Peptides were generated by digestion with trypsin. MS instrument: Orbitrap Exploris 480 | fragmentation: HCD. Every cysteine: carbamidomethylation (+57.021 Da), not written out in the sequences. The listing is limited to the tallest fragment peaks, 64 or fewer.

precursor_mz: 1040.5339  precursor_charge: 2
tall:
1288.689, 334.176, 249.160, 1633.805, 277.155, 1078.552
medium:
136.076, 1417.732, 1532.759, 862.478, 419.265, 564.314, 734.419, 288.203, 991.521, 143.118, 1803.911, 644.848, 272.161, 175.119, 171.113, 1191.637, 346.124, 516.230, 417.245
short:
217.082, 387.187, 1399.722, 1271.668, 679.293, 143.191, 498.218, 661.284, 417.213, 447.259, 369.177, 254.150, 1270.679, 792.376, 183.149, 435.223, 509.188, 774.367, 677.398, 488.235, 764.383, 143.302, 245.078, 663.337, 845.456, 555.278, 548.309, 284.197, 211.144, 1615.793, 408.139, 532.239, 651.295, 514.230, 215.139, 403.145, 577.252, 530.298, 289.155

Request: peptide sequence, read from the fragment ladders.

Precursor (2+) at m/z 1040.5339: neutral mass 2079.053 Da.

Starting from water plus a proton (19.018), the y series reads from the C-terminus:
y1 175.119: +156.101 = R
y2 288.203: +113.084 = L/I
y3 417.245: +129.042 = E
y4 564.314: +147.069 = F
y5 677.398: +113.084 = L/I
y6 734.419: +57.021 = G
y7 862.478: +128.059 = Q
y8 991.521: +129.043 = E
y9 1078.552: +87.031 = S
y10 1191.637: +113.085 = L/I
y11 1288.689: +97.052 = P
y12 1417.732: +129.043 = E
y13 1532.759: +115.027 = D
y14 1633.805: +101.046 = T
y16 1803.911: +170.106 = a gap that could be A + V, or G + L/I
MH+ exceeds the last y ion by 276.15, corresponding to a gap that could be L/I + Y

Series: b; read from: N-terminus; start: a proton (1.007):
b2 277.155: +276.148 = a gap that could be L/I + Y
b3 334.176: +57.021 = G
b4 447.259: +113.083 = L/I
b5 548.309: +101.050 = T
b6 663.337: +115.028 = D
b7 792.376: +129.039 = E

Combined: {276.148}GLTDEPLSEQGLFELR. These steps give only the mass of each gap. Any L could be I.

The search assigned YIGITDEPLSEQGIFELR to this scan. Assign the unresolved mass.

YI weighs 276.147, for the gap of 276.148.
Total: 2079.052 Da calculated, 2079.053 Da from the precursor.

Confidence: 99%
Peak identities:
136.08  Y immonium
143.12  int IG-CO
171.11  int IG
175.12  y1
183.15  int PL-CO
211.14  int PL
215.14  int IT
217.08  int TD
245.08  int DE
249.16  a2
254.15  int GIT-H2O
272.16  int GIT
277.16  b2
284.20  int IGI
288.20  y2
334.18  b3
346.12  int TDE
387.19  int GITD
417.25  y3
419.27  a4
447.26  b4
530.30  b5-H2O
548.31  b5
555.28  int PLSEQ
564.31  y4
644.85  y11(2+)
663.34  b6
677.40  y5
734.42  y6
764.38  a7
774.37  b7-H2O
792.38  b7
845.46  y7-NH3
862.48  y7
991.52  y8
1078.55  y9
1191.64  y10
1270.68  y11-H2O
1271.67  y11-NH3
1288.69  y11
1399.72  y12-H2O
1417.73  y12
1532.76  y13
1615.79  y14-H2O
1633.81  y14
1803.91  y16